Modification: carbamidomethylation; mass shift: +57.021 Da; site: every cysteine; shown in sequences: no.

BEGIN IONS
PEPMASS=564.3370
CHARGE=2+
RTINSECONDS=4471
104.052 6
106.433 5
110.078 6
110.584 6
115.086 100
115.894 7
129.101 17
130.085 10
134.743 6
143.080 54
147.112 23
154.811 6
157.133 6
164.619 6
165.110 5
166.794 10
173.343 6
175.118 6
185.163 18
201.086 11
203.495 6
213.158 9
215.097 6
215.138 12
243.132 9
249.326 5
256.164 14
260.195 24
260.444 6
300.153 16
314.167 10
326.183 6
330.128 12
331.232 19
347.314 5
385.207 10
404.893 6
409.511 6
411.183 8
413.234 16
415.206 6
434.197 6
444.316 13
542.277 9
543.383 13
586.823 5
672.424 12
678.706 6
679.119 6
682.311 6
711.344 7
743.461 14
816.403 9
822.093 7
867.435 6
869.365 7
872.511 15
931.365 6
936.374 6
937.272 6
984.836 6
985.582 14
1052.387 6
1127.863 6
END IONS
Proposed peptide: (+43.01)-VLEAEVLALK
Confidence: 0.99
Also possible: none found
Mods: carbamylation on the N-terminus; Formula: C51H90N12O16; Calculated monoisotopic mass: 1126.6598 Da; Error: -0.3 ppm; Intensity explained: 63%; Bonds covered: 9 of 9; Organism: Homo sapiens
Identified fragments:
115.09	a(1)
129.10	y(1)-H2O
130.09	y(1)-NH3
143.08	b(1)
147.11	y(1)
185.16	int. VL-CO
201.09	int. EA
213.16	int. VL
215.14	int. LE-CO
243.13	int. LE
256.16	b(2)
260.20	y(2)
300.15	int. AEV
314.17	int. LEA
330.13	int. EAE
331.23	y(3)
385.21	b(3)
413.23	int. AEVL
444.32	y(4)
543.38	y(5)
672.42	y(6)
743.46	y(7)
985.58	y(9)

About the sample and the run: The origin of the sample is Homo sapiens. Sample details: clinical group: histologically normal; time: adult; material: CD4+ T cells; extract: basic reversed-phase peptide fractionation; method: basic reversed-phase fractionation, LTQ Orbitrap Velos; fraction: 24. Protease used: trypsin. Fragmentation = HCD.